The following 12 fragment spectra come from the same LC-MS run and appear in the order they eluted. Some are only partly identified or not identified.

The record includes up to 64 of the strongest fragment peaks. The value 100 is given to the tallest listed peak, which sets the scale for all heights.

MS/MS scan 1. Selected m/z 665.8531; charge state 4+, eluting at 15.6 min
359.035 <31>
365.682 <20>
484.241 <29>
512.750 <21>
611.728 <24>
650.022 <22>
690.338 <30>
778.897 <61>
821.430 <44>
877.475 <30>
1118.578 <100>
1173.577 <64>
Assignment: AKPQPKEEPVSAPKPDATVAQNTEK (low)
Explained peaks:
359.035 <31> <?>
365.682 <20> <?>
484.241 <29> <PKEE internal>
512.750 <21> <?>
611.728 <24> <?>
650.022 <22> <?>
690.338 <30> <y_6>
778.897 <61> <y_15++>
821.430 <44> <?>
877.475 <30> <b_17-NH3++>
1118.578 <100> <y_21++>
1173.577 <64> <y_11>

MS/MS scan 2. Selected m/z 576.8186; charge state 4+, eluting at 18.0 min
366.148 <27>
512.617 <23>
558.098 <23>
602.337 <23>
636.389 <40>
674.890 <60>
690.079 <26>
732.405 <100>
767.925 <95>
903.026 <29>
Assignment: EGQSVGVIADGIDKNGKPHKVR (low)
Explained peaks:
366.148 <27> <?>
512.617 <23> <?>
558.098 <23> <?>
602.337 <23> <?>
636.389 <40> <y_5>
674.890 <60> <y_12++>
690.079 <26> <?>
732.405 <100> <y_13++>
767.925 <95> <y_14++>
903.026 <29> <?>

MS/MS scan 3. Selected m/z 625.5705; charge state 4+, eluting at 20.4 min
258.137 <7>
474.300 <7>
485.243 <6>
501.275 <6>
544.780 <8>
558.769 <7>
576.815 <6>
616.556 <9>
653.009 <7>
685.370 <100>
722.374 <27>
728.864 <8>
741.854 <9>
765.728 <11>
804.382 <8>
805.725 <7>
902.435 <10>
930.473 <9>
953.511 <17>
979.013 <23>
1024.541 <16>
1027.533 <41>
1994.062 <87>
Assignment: STEQPPHVEGDAVKADAGHVVVEK (fairly high)
Calculated monoisotopic mass: 2498.2401 Da
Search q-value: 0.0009
Explained peaks:
258.137 <7> <?>
474.300 <7> <y_4>
485.243 <6> <?>
501.275 <6> <?>
544.780 <8> <?>
558.769 <7> <?>
576.815 <6> <y_11++>
616.556 <9> <?>
653.009 <7> <y_19+++>
685.370 <100> <y_20+++>
722.374 <27> <?>
728.864 <8> <?>
741.854 <9> <?>
765.728 <11> <?>
804.382 <8> <?>
805.725 <7> <?>
902.435 <10> <?>
930.473 <9> <y_18++>
953.511 <17> <y_9>
979.013 <23> <y_19++>
1024.541 <16> <y_10>
1027.533 <41> <y_20++>
1994.062 <87> <?>

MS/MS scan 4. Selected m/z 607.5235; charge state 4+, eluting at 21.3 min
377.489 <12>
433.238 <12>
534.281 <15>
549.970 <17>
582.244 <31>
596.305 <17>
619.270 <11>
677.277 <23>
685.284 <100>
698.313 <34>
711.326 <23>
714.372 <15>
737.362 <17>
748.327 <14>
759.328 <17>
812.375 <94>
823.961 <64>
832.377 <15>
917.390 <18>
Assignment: GSAKEHEESNNADFVTDYTNAK (low)
Explained peaks:
377.489 <12> <?>
433.238 <12> <y_4>
534.281 <15> <?>
549.970 <17> <?>
582.244 <31> <?>
596.305 <17> <y_5>
619.270 <11> <?>
677.277 <23> <?>
685.284 <100> <b_13++>
698.313 <34> <?>
711.326 <23> <y_6>
714.372 <15> <?>
737.362 <17> <?>
748.327 <14> <?>
759.328 <17> <?>
812.375 <94> <y_7>
823.961 <64> <?>
832.377 <15> <?>
917.390 <18> <?>

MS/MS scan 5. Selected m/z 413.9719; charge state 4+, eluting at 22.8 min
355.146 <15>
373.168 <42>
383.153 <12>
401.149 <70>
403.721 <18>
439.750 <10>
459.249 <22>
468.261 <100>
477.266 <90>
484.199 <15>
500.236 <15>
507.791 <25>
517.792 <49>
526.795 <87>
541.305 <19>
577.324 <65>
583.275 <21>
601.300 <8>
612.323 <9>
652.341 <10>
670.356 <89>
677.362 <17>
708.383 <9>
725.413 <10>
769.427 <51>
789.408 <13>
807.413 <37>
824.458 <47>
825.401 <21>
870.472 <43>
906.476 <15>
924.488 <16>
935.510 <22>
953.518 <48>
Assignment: VGDEVTVEVLRGDHK (fairly high)
Calculated monoisotopic mass: 1651.8529 Da
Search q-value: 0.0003
Explained peaks:
355.146 <15> <?>
373.168 <42> <?>
383.153 <12> <b_4-H2O>
401.149 <70> <?>
403.721 <18> <?>
439.750 <10> <?>
459.249 <22> <?>
468.261 <100> <y_8-H2O++>
477.266 <90> <y_8++>
484.199 <15> <?>
500.236 <15> <b_5>
507.791 <25> <?>
517.792 <49> <y_9-H2O++>
526.795 <87> <y_9++>
541.305 <19> <?>
577.324 <65> <y_10++>
583.275 <21> <b_6-H2O>
601.300 <8> <?>
612.323 <9> <y_5>
652.341 <10> <?>
670.356 <89> <?>
677.362 <17> <?>
708.383 <9> <y_6-NH3>
725.413 <10> <y_6>
769.427 <51> <?>
789.408 <13> <?>
807.413 <37> <?>
824.458 <47> <y_7>
825.401 <21> <?>
870.472 <43> <?>
906.476 <15> <?>
924.488 <16> <?>
935.510 <22> <y_8-H2O>
953.518 <48> <y_8>

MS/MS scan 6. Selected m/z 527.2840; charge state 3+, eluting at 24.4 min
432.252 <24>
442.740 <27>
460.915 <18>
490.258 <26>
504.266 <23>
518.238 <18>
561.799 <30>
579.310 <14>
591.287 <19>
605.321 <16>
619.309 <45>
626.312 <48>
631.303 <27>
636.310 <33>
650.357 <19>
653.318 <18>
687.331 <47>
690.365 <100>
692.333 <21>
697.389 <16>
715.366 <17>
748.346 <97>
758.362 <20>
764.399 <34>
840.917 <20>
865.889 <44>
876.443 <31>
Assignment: SLKEFVKEESEVR (high)
Calculated monoisotopic mass: 1578.8253 Da
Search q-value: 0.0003
Explained peaks:
432.252 <24> <?>
442.740 <27> <?>
460.915 <18> <?>
490.258 <26> <y_4>
504.266 <23> <?>
518.238 <18> <?>
561.799 <30> <y_9++>
579.310 <14> <?>
591.287 <19> <?>
605.321 <16> <b_5>
619.309 <45> <y_5>
626.312 <48> <y_10++>
631.303 <27> <?>
636.310 <33> <?>
650.357 <19> <?>
653.318 <18> <?>
687.331 <47> <?>
690.365 <100> <y_11++>
692.333 <21> <?>
697.389 <16> <?>
715.366 <17> <?>
748.346 <97> <y_6>
758.362 <20> <?>
764.399 <34> <?>
840.917 <20> <?>
865.889 <44> <?>
876.443 <31> <y_7>

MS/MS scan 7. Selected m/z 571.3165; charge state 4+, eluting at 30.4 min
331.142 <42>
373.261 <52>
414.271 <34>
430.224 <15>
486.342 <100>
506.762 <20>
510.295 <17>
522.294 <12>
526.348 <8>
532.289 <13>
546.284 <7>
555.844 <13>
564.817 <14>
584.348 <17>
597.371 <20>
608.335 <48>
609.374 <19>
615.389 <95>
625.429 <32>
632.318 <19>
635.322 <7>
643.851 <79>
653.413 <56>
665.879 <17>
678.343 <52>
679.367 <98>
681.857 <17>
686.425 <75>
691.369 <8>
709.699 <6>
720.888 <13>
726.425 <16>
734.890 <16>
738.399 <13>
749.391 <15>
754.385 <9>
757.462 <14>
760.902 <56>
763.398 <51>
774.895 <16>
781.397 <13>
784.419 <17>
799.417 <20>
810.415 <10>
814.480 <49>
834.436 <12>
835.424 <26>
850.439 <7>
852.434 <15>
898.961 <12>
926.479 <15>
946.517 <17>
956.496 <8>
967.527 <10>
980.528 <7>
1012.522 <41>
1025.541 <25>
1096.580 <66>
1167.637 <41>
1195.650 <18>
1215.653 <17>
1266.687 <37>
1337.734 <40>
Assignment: C(cam)VAVASKHPIYELGAAELVVR (fairly high)
Calculated monoisotopic mass: 2281.2253 Da
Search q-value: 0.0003
Explained peaks:
331.142 <42> <b_3>
373.261 <52> <y_3>
414.271 <34> <?>
430.224 <15> <?>
486.342 <100> <y_4>
506.762 <20> <?>
510.295 <17> <?>
522.294 <12> <?>
526.348 <8> <?>
532.289 <13> <b_10++>
546.284 <7> <?>
555.844 <13> <?>
564.817 <14> <?>
584.348 <17> <?>
597.371 <20> <y_5-H2O>
608.335 <48> <?>
609.374 <19> <?>
615.389 <95> <y_5>
625.429 <32> <?>
632.318 <19> <?>
635.322 <7> <?>
643.851 <79> <?>
653.413 <56> <?>
665.879 <17> <?>
678.343 <52> <b_12++>
679.367 <98> <?>
681.857 <17> <?>
686.425 <75> <y_6>
691.369 <8> <?>
709.699 <6> <?>
720.888 <13> <?>
726.425 <16> <?>
734.890 <16> <b_13++>
738.399 <13> <?>
749.391 <15> <?>
754.385 <9> <b_14-H2O++>
757.462 <14> <y_7>
760.902 <56> <?>
763.398 <51> <b_14++>
774.895 <16> <?>
781.397 <13> <?>
784.419 <17> <?>
799.417 <20> <?>
810.415 <10> <?>
814.480 <49> <y_8>
834.436 <12> <b_16++>
835.424 <26> <b_8-H2O>
850.439 <7> <?>
852.434 <15> <?>
898.961 <12> <b_17++>
926.479 <15> <?>
946.517 <17> <?>
956.496 <8> <?>
967.527 <10> <?>
980.528 <7> <?>
1012.522 <41> <?>
1025.541 <25> <?>
1096.580 <66> <?>
1167.637 <41> <?>
1195.650 <18> <?>
1215.653 <17> <?>
1266.687 <37> <?>
1337.734 <40> <?>

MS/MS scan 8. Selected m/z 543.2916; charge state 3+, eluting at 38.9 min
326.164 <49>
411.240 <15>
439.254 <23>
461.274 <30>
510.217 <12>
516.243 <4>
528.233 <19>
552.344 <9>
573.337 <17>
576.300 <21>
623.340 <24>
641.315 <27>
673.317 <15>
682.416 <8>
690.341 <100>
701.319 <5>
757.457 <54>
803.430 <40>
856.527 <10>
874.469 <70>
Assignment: DSPLDIIAINDTGGVK (fairly high)
Calculated monoisotopic mass: 1626.8465 Da
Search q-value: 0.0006
Explained peaks:
326.164 <49> <?>
411.240 <15> <?>
439.254 <23> <PLDI internal>
461.274 <30> <y_5>
510.217 <12> <b_5-H2O>
516.243 <4> <?>
528.233 <19> <b_5>
552.344 <9> <PLDII internal>
573.337 <17> <?>
576.300 <21> <y_6>
623.340 <24> <?>
641.315 <27> <b_6>
673.317 <15> <y_7-NH3>
682.416 <8> <?>
690.341 <100> <y_7>
701.319 <5> <?>
757.457 <54> <?>
803.430 <40> <y_8>
856.527 <10> <?>
874.469 <70> <y_9>

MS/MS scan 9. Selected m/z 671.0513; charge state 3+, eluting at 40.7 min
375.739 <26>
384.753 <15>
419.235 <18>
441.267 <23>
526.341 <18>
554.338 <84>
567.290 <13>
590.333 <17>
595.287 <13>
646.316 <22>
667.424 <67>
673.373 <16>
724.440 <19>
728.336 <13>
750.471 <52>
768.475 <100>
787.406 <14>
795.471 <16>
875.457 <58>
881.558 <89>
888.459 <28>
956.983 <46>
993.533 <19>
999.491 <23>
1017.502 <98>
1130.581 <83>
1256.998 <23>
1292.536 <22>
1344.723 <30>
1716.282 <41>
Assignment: RNGLLITLLETNHLFEK (high)
Calculated monoisotopic mass: 2010.1262 Da
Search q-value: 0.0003
Explained peaks:
375.739 <26> <b_7-H2O++>
384.753 <15> <?>
419.235 <18> <?>
441.267 <23> <?>
526.341 <18> <?>
554.338 <84> <b_5>
567.290 <13> <?>
590.333 <17> <?>
595.287 <13> <?>
646.316 <22> <?>
667.424 <67> <b_6>
673.373 <16> <y_5>
724.440 <19> <?>
728.336 <13> <?>
750.471 <52> <b_7-H2O>
768.475 <100> <b_7>
787.406 <14> <y_6>
795.471 <16> <?>
875.457 <58> <?>
881.558 <89> <b_8>
888.459 <28> <y_7>
956.983 <46> <?>
993.533 <19> <?>
999.491 <23> <y_8-H2O>
1017.502 <98> <y_8>
1130.581 <83> <y_9>
1256.998 <23> <?>
1292.536 <22> <?>
1344.723 <30> <y_11>
1716.282 <41> <?>

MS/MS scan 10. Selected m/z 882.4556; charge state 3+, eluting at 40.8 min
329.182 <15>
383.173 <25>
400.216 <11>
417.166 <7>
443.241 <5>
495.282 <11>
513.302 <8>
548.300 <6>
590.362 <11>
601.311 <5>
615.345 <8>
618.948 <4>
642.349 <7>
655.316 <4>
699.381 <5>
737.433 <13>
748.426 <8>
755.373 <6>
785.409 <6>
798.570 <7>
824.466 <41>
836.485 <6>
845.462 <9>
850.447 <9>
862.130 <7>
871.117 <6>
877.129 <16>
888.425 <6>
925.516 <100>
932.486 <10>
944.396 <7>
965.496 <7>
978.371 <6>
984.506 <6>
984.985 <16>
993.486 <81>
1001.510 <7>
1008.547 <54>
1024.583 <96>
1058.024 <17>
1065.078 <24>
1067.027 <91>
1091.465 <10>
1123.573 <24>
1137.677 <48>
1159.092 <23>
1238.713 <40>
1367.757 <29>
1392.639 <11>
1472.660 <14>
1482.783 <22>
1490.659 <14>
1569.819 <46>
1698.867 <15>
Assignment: QSLALFGTEESDETIVTSFSSLKR (high)
Calculated monoisotopic mass: 2644.3232 Da
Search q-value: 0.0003
Explained peaks:
329.182 <15> <b_3>
383.173 <25> <?>
400.216 <11> <b_4>
417.166 <7> <GTEE internal>
443.241 <5> <?>
495.282 <11> <?>
513.302 <8> <b_5>
548.300 <6> <?>
590.362 <11> <y_5>
601.311 <5> <?>
615.345 <8> <?>
618.948 <4> <?>
642.349 <7> <?>
655.316 <4> <?>
699.381 <5> <b_7-H2O>
737.433 <13> <y_6>
748.426 <8> <?>
755.373 <6> <?>
785.409 <6> <y_14++>
798.570 <7> <?>
824.466 <41> <y_7>
836.485 <6> <?>
845.462 <9> <?>
850.447 <9> <?>
862.130 <7> <?>
871.117 <6> <?>
877.129 <16> <?>
888.425 <6> <?>
925.516 <100> <y_8>
932.486 <10> <?>
944.396 <7> <?>
965.496 <7> <?>
978.371 <6> <?>
984.506 <6> <?>
984.985 <16> <y_18-NH3++>
993.486 <81> <y_18++>
1001.510 <7> <?>
1008.547 <54> <?>
1024.583 <96> <y_9>
1058.024 <17> <y_19-H2O++>
1065.078 <24> <?>
1067.027 <91> <y_19++>
1091.465 <10> <?>
1123.573 <24> <y_20++>
1137.677 <48> <y_10>
1159.092 <23> <y_21++>
1238.713 <40> <y_11>
1367.757 <29> <y_12>
1392.639 <11> <?>
1472.660 <14> <?>
1482.783 <22> <y_13>
1490.659 <14> <b_14-H2O>
1569.819 <46> <y_14>
1698.867 <15> <y_15>

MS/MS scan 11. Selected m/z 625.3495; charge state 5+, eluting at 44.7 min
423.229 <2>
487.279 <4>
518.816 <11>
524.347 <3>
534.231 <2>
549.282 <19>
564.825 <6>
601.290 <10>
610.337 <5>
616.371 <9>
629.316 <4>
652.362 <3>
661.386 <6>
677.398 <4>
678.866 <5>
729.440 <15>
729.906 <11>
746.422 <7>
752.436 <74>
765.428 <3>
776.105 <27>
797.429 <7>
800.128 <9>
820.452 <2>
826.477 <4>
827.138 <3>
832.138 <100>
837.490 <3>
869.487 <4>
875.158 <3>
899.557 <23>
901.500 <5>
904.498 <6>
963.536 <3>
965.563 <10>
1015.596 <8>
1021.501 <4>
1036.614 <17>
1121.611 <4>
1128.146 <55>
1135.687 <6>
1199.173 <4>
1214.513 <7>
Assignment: VAELSEPAAPEVKETIHSVVHGLLATLSPK (fairly high)
Calculated monoisotopic mass: 3121.7023 Da
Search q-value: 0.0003
Explained peaks:
423.229 <2> <?>
487.279 <4> <?>
518.816 <11> <y_10++>
524.347 <3> <?>
534.231 <2> <?>
549.282 <19> <?>
564.825 <6> <?>
601.290 <10> <?>
610.337 <5> <?>
616.371 <9> <y_6>
629.316 <4> <b_6>
652.362 <3> <?>
661.386 <6> <y_13++>
677.398 <4> <?>
678.866 <5> <?>
729.440 <15> <y_7>
729.906 <11> <?>
746.422 <7> <?>
752.436 <74> <y_21+++>
765.428 <3> <?>
776.105 <27> <y_22+++>
797.429 <7> <?>
800.128 <9> <?>
820.452 <2> <?>
826.477 <4> <?>
827.138 <3> <?>
832.138 <100> <y_24+++>
837.490 <3> <?>
869.487 <4> <?>
875.158 <3> <y_25+++>
899.557 <23> <y_9>
901.500 <5> <y_17++>
904.498 <6> <?>
963.536 <3> <?>
965.563 <10> <y_18++>
1015.596 <8> <?>
1021.501 <4> <?>
1036.614 <17> <y_10>
1121.611 <4> <?>
1128.146 <55> <y_21++>
1135.687 <6> <y_11>
1199.173 <4> <y_23++>
1214.513 <7> <?>

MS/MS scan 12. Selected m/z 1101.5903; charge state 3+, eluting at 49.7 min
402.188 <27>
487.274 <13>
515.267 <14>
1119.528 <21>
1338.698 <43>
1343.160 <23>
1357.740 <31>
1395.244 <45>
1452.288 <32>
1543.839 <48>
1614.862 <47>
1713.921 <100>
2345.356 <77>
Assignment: LC(cam)QLIDEYTQILVVAADNVGSTQLQNIRK (very low); alternatively IC(cam)QLIDEYTQILVVAADNVGSTQLQNIRK (very low)
Explained peaks for the leading candidate:
402.188 <27> <b_3>
487.274 <13> <a_4>
515.267 <14> <b_4>
1119.528 <21> <?>
1338.698 <43> <?>
1343.160 <23> <?>
1357.740 <31> <y_12>
1395.244 <45> <?>
1452.288 <32> <?>
1543.839 <48> <y_14>
1614.862 <47> <y_15>
1713.921 <100> <y_16>
2345.356 <77> <?>

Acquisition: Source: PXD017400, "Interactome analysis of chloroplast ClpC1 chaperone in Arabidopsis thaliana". Origin (species): Arabidopsis thaliana. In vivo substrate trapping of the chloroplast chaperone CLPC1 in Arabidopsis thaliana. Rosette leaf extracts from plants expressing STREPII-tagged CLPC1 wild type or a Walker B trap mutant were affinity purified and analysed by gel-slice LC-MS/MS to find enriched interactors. The sample: material: rosette leaf, StrepTactin affinity eluate. Digestion of the proteins employed trypsin. Instrument = Q Exactive.